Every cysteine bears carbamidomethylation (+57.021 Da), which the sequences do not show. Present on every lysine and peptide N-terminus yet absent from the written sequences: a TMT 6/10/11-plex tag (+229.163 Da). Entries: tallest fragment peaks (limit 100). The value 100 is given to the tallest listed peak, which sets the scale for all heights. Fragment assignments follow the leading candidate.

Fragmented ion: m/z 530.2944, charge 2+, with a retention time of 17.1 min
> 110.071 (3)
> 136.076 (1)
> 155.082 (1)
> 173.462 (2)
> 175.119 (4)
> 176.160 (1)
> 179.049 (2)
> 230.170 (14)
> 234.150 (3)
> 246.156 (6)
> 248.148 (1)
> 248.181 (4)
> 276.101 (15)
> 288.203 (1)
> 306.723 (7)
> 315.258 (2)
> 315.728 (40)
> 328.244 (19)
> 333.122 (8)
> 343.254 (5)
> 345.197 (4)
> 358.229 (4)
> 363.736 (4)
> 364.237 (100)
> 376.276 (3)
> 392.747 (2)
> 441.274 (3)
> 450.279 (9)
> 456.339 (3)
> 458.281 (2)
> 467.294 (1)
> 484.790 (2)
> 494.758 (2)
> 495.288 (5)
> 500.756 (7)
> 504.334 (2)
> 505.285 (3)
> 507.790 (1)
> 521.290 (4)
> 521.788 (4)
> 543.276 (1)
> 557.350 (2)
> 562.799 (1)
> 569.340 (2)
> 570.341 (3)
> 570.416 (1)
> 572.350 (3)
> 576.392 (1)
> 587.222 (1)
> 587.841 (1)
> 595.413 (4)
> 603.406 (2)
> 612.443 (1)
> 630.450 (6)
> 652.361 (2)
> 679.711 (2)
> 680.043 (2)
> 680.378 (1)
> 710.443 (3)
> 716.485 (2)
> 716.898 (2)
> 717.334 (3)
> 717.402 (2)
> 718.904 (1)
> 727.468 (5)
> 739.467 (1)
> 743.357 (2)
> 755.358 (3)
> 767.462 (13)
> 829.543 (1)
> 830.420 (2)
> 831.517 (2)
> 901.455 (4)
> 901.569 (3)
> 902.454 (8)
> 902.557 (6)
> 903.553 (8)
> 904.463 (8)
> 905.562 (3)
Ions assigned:
ion	m/z
b4²⁺	364.237
y2	276.101
cleaved tag	230.170
b5-NH3	767.462
y3	333.122
b4	727.468
b1	343.254
prec-H2O²⁺ 13C	521.788
prec-H2O²⁺	521.290
b3-NH3	595.413
b2	456.339
b6²⁺	441.274
y6	717.334
b4-NH3	710.443
b5²⁺	392.747
y1	179.049
a1	315.258
int GP	155.082
b3	612.443
y5-NH3	587.222
Proposed sequence: IIRN[Deamidated]GPC
Assignment confidence: confident
Modified residues: deamidation on N4
Mass error: -0.3 ppm
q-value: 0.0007
Source protein: Serine protease inhibitor Kazal-type 2 (SPINK2, P20155)
Species: Homo sapiens

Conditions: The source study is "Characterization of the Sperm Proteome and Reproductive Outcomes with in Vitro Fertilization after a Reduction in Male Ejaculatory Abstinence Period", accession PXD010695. Organism: Homo sapiens. Experimental condition: material: sperm from semen; clinical group: normal. Protease for the digest: trypsin. Spectra were recorded on Orbitrap Fusion using HCD fragmentation.